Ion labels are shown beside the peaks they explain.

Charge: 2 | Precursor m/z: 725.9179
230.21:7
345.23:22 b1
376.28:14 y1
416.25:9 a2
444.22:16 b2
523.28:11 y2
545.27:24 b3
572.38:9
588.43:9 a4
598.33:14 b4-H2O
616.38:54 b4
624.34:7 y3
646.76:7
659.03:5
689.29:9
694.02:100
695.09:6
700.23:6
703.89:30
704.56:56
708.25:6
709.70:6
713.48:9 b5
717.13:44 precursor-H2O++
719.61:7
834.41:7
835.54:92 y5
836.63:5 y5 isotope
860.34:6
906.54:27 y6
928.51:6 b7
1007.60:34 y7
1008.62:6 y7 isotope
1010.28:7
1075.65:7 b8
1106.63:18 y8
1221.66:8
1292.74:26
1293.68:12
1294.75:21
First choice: [TMT6plex]-DVTAPNTFK[TMT6plex] [99%]
Modifications: a TMT 6/10/11-plex tag on the N-terminus and a TMT 6/10/11-plex tag on K9
Formula: C60[13C]8H109N13[15N]2O19
Precursor error: -1.4 ppm
Explained intensity: 56%
Bond coverage: 8 of 8
Cleavage: one end was not made by the enzyme

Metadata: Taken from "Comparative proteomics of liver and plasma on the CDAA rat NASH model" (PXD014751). Sampled organism(s): Rattus norvegicus. Conditions of this sample: strain: Han Wistar (RjHan:WI); time: 12 weeks on diet; diet: CDAA and CSAA animals mixed in one TMT plex. Protease: trypsin. MS2 spectra: CID, acquired on Orbitrap Fusion Lumos. Fragments were measured at unit resolution, so match them within 0.5 m/z.